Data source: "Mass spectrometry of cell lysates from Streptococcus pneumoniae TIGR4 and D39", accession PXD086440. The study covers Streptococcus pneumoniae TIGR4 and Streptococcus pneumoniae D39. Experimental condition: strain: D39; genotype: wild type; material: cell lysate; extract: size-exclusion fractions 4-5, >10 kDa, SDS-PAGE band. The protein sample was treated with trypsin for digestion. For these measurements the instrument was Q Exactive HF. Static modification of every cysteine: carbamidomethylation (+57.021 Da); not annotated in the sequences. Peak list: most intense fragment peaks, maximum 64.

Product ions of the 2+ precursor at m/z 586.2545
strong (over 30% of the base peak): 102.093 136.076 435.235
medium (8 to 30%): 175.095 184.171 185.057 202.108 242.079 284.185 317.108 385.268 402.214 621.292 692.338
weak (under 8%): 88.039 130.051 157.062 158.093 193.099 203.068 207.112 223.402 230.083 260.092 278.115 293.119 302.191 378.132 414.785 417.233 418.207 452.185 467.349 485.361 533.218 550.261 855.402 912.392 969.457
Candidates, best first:
1. DSGGYAADPYR (0.99)
Molecular formula: C50H70N14O19; Calculated monoisotopic mass: 1170.4942 Da; Error: +0.2 ppm; Intensity explained: 55%; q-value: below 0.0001; Protein's organism: Streptococcus pneumoniae; Precursor neutral mass: 1170.494 Da; Order taken from the database: D1-S2, P9-R11
Fragment assignments: 435.235 [y3], 550.261 [y4], 621.292 [y5], 692.338 [y6], 855.402 [y7], 969.457 [y9], 203.068 [b2], 260.092 [b3], 317.108 [b4], 158.093 [y1-NH3], 418.207 [y3-NH3], 185.057 [b2-H2O], 242.079 [b3-H2O], 88.039 [a1], 278.115 [int. GGY], 136.076 [immonium Y]